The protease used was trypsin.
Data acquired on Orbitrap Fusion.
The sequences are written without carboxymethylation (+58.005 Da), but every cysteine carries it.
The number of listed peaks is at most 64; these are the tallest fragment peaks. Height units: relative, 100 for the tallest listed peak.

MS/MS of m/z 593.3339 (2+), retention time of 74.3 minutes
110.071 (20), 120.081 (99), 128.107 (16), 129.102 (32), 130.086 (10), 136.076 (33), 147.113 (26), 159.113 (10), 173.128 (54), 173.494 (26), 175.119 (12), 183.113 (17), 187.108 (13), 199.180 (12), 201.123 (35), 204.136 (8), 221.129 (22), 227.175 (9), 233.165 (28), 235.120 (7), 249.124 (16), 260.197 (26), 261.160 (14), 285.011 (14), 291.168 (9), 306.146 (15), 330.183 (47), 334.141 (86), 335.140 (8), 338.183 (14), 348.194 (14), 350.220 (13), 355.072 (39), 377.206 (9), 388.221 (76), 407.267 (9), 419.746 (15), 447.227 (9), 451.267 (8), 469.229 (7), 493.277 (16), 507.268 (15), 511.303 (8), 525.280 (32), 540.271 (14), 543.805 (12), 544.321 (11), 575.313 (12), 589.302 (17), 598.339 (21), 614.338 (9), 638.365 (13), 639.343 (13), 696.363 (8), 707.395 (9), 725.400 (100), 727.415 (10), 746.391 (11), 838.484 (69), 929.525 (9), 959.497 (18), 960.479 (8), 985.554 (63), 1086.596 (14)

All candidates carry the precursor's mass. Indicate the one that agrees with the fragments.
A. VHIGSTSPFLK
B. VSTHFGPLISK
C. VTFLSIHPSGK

C fits best.

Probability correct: 99%
Interpreted peaks: 147.113 [y1] | 204.136 [y2] | 291.168 [y3] | 388.221 [y4] | 525.280 [y5] | 638.365 [y6] | 725.400 [y7] | 838.484 [y8] | 419.746 [y8++] | 985.554 [y9] | 493.277 [y9++] | 1086.596 [y10] | 543.805 [y10++] | 201.123 [b2] | 348.194 [b3] | 129.102 [y1-H2O] | 130.086 [y1-NH3] | 187.108 [y2-NH3] | 507.268 [y5-H2O] | 707.395 [y7-H2O] | 183.113 [b2-H2O] | 330.183 [b3-H2O] | 173.128 [a2] | 221.129 [int. TF-CO] | 233.165 [int. FL-CO] | 235.120 [int. HP] | 249.124 [int. TF] | 261.160 [int. FL] | 338.183 [int. SIH] | 451.267 [int. LSIH] | 110.071 [immonium H] | 120.081 [immonium F]